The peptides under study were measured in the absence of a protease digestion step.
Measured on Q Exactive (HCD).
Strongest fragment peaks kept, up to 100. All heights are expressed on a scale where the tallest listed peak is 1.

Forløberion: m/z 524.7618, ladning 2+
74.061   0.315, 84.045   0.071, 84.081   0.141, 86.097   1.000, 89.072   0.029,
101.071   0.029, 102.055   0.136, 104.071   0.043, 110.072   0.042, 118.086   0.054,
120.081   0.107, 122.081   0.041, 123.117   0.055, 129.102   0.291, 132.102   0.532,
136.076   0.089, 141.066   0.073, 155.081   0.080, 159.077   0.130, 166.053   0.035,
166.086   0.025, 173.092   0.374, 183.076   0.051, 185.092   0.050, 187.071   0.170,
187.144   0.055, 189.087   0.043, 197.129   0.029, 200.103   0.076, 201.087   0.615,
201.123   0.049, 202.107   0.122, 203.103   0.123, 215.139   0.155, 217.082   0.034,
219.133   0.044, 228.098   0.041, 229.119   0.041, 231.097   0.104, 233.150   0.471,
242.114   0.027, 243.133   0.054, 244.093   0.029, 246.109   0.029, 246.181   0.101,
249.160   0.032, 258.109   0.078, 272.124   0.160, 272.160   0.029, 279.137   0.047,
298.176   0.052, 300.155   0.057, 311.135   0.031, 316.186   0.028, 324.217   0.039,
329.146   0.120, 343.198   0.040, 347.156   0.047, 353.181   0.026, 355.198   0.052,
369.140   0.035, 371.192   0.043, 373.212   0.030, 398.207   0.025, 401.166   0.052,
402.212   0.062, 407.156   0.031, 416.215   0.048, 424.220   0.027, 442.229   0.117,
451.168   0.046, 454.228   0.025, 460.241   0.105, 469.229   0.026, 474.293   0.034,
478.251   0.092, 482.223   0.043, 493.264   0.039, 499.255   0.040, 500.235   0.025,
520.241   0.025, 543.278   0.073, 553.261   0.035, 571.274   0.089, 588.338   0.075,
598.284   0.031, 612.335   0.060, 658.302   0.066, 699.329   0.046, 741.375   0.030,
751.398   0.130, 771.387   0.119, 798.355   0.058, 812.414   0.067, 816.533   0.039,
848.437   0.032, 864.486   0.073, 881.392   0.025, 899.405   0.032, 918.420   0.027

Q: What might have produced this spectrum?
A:
1. AEAEGLSGTTL (confidence 0.99)

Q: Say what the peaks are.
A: 74.061 immonium T | 84.045 immonium E-H2O | 86.097 immonium L/I | 102.055 immonium E | 132.102 y1+ | 141.066 int(GT-H2O) | 159.077 int(GT) | 173.092 a2+ | 183.076 b2-H2O+ | 185.092 int(TT-H2O) | 187.071 int(EG) | 201.087 b2+ | 201.123 int(LS) | 203.103 int(TT) | 215.139 y2-H2O+ | 228.098 int(SGT-H2O) | 233.150 y2+ | 246.109 int(SGT) | 258.109 int(AEG) | 272.124 b3+ | 300.155 int(EGL) | 316.186 y3-H2O+ | 347.156 int(SGTT) | 371.192 int(AEGL) | 373.212 y4-H2O+ | 401.166 b4+ | 460.241 y5-H2O+ | 478.251 y5+ | 543.278 a6+ | 553.261 b6-H2O+ | 571.274 b6+ | 658.302 b7+ | 848.437 y9+ | 899.405 b10-H2O+

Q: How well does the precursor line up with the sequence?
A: Theory gives m/z 524.7615; the error is then +0.6 ppm.

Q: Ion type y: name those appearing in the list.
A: y1, y2, y5 and y9.

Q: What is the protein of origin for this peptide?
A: Prenylated Rab acceptor protein 1 (RABAC1, Q9UI14), residues 11 to 21.